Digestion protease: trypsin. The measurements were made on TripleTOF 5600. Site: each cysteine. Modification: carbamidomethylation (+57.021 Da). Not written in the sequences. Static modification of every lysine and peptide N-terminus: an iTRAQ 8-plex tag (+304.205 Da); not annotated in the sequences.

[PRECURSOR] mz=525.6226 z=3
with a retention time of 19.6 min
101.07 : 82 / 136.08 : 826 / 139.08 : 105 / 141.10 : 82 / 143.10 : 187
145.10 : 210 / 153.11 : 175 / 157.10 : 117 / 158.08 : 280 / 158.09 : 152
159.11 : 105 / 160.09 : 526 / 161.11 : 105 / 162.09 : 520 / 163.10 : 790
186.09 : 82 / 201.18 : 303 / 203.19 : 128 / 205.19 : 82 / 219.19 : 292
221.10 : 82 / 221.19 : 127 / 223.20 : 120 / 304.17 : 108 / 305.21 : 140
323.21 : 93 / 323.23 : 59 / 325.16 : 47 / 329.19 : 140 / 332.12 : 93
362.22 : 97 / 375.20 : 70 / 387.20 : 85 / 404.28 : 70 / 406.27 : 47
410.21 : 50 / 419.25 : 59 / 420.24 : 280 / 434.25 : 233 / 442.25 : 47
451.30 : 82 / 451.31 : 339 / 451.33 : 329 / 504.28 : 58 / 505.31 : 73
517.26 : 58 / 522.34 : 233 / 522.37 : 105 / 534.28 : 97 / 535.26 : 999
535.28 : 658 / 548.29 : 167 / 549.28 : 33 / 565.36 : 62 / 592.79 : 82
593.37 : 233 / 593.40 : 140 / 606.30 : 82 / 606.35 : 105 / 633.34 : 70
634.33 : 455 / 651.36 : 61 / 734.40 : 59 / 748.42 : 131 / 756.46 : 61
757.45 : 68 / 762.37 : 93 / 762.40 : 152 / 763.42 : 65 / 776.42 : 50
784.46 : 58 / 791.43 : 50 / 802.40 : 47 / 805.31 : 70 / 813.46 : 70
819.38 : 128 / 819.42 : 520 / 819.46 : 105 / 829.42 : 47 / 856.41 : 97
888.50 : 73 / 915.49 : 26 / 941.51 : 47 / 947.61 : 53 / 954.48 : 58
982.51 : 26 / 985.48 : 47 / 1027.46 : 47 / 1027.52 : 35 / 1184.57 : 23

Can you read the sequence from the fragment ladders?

The 3+ precursor ion, m/z 525.6226, has neutral mass 1573.846 Da.

Take water plus a proton (19.018) as the start and read the y series from the C-terminus:
y1 451.31: +432.29 = K(+304.21)
y3 593.40: +142.09 = a gap consistent with A + A
y4 756.46: +163.06 = Y
Delta mass, final y ion to intact peptide (MH+): 818.39 = unidentified residues

The b ions, taken from the N-terminus, build up from a proton (1.007):
b1 420.24: +419.23 = D with the terminal +304.21
b2 535.26: +115.02 = D
b3 634.33: +99.07 = V
b4 762.40: +128.07 = Q
b5 819.42: +57.02 = G

These steps get as far as DDVQGY[gap 142.09]K, leaving the gaps open.

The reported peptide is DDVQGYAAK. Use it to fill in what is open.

AA accounts for the 142.09 gap (calc. 142.074).
Peptide mass: 1573.856 Da (calculated).

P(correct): 0.99
Labelled peaks: {"101.07": "immonium Q", "136.08": "immonium Y", "305.21": "whole tag", "420.24": "b1", "451.31": "y1", "517.26": "b2-H2O", "535.26": "b2", "593.40": "y3", "634.33": "b3", "734.40": "a4", "756.46": "y4", "762.40": "b4", "802.40": "b5-NH3", "819.42": "b5"}